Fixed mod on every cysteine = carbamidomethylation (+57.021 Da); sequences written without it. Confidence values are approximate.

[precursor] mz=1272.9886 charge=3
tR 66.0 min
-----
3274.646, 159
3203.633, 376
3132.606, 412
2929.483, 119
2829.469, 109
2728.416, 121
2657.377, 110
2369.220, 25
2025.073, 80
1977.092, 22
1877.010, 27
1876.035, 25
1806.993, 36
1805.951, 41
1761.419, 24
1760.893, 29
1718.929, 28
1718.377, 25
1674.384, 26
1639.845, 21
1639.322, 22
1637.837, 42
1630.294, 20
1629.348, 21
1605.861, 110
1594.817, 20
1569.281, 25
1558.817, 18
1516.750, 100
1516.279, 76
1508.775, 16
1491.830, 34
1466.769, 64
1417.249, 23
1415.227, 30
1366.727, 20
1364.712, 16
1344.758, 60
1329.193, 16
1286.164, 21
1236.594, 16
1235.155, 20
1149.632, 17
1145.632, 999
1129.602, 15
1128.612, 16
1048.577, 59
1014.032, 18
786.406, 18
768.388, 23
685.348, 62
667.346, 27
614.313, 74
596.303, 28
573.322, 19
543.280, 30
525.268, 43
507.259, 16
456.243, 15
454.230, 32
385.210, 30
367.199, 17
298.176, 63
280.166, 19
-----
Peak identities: y9 1048.577, y10 1145.632, y10++ 573.322, y12 1344.758, y13 1491.830, y14 1605.861, y15 1718.929, y17 1877.010, y23++ 1235.155, y25 2657.377, y25++ 1329.193, y26 2728.416, y26++ 1364.712, y27 2829.469, y27++ 1415.227, y29++ 1516.279, y30 3132.606, y31 3203.633, y32 3274.646, y32++ 1637.837, b3 298.176, b4 385.210, b6 543.280, b7 614.313, b8 685.348, b9 786.406, y10-NH3 1128.612, y32-NH3++ 1629.348, b3-H2O 280.166, b4-H2O 367.199, b5-H2O 454.230, b6-H2O 525.268, b7-H2O 596.303, b8-H2O 667.346, b9-H2O 768.388, internal PISSA 456.243
First choice: SPISSAAATTTTASTTSTTTTASLNFAKPPSYTLAQLR, probability 90%
Modified residues: none | Monoisotopic mass: 3815.9429 Da | Backbone bonds with an ion: 17 of 37 | Measured neutral mass: 3815.944 Da

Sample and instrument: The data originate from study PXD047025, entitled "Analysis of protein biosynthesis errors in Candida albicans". The sample was sourced from Candida albicans. The sample: strain: T0; genotype: wild type; material: cells; medium: YPD; time: exponential phase (OD 1.0-1.5). Proteolytic enzyme: trypsin. MS instrument: Q Exactive.